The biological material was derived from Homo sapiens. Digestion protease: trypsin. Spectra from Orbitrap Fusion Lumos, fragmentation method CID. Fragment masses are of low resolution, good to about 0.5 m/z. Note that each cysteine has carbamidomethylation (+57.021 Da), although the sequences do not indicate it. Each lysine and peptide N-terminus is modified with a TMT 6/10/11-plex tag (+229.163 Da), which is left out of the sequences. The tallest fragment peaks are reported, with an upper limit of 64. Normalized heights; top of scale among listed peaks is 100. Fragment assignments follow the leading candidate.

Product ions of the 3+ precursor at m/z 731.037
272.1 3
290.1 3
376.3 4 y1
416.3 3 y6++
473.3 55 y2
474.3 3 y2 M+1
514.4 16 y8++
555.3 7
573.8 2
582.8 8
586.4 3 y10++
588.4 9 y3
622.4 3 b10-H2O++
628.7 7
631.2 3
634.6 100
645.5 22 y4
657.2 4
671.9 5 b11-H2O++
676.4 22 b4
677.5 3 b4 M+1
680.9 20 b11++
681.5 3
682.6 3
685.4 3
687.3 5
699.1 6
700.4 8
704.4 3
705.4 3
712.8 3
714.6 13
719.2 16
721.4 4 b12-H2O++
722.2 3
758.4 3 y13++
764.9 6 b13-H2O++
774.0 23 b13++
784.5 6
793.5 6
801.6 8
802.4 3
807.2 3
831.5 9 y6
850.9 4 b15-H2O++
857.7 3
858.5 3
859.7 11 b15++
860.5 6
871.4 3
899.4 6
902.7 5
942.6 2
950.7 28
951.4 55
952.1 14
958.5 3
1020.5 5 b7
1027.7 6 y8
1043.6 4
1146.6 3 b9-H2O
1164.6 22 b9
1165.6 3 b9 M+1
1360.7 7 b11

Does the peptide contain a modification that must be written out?
No reportable modification.

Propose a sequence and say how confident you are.
  TESEPSCGSPVVSGDPK (firm, 99%)

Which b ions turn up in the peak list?
b4, b7, b9, b11, b13 and b15.

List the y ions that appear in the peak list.
y1, y2, y3, y4, y6, y8, y10 and y13.